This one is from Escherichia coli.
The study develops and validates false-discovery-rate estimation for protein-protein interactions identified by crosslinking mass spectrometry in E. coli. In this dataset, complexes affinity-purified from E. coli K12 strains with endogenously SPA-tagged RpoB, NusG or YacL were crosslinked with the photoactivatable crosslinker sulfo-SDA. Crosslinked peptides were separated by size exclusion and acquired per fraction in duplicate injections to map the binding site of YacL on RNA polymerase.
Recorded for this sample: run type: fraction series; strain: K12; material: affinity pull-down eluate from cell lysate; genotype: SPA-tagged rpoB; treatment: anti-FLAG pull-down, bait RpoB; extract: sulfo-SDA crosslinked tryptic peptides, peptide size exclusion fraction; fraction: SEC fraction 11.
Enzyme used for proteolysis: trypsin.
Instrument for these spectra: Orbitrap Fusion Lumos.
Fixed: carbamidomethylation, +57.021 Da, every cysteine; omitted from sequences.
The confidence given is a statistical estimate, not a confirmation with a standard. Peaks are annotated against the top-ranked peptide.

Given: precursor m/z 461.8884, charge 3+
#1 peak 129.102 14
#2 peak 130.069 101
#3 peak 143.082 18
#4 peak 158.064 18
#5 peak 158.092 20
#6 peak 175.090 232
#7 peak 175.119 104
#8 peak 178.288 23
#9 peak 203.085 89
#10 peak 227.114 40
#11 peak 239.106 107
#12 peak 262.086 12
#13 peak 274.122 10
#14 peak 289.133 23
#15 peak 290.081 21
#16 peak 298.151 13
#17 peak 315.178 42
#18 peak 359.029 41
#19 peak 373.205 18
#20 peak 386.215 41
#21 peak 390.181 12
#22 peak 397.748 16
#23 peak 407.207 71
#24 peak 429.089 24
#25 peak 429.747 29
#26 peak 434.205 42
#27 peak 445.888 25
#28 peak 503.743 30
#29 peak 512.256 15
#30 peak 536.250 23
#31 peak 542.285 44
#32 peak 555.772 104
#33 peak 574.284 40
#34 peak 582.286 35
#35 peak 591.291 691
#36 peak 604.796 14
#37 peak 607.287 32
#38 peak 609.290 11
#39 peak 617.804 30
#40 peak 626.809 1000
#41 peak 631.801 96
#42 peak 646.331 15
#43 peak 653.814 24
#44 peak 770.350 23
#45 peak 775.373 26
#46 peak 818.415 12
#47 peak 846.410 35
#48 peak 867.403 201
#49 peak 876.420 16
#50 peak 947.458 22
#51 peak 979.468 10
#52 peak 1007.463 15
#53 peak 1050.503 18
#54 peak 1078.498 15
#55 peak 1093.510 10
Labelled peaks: 175.119 -> y1; 407.207 -> y3; 536.250 -> y4; 607.287 -> y5; 770.350 -> y6; 867.403 -> y7; 434.205 -> y7²⁺; 512.256 -> y8²⁺; 555.772 -> y9²⁺; 591.291 -> y10²⁺; 626.809 -> y11²⁺; 203.085 -> b2; 274.122 -> b3; 1078.498 -> b10; 158.092 -> y1-NH3; 289.133 -> y2-NH3; 390.181 -> y3-NH3; 503.743 -> y8-NH3²⁺; 1093.510 -> y9-NH3; 582.286 -> y10-H2O²⁺; 617.804 -> y11-H2O²⁺; 175.090 -> a2; 1050.503 -> a10; 143.082 -> int. AA; 315.178 -> int. ASR; 386.215 -> int. AASR
Peptide: MAASRPYAETMR
Match probability: 99%
Chemical formula: C57H94N18O18S2
Calculated monoisotopic mass: 1382.6435 Da
Intensity explained: 77%
Bonds covered: 11 of 11
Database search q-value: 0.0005
Source protein: ATP synthase gamma chain (atpG, P0ABA8)
Protein positions: 39-50
Species: Escherichia coli
Precursor neutral mass: 1382.643 Da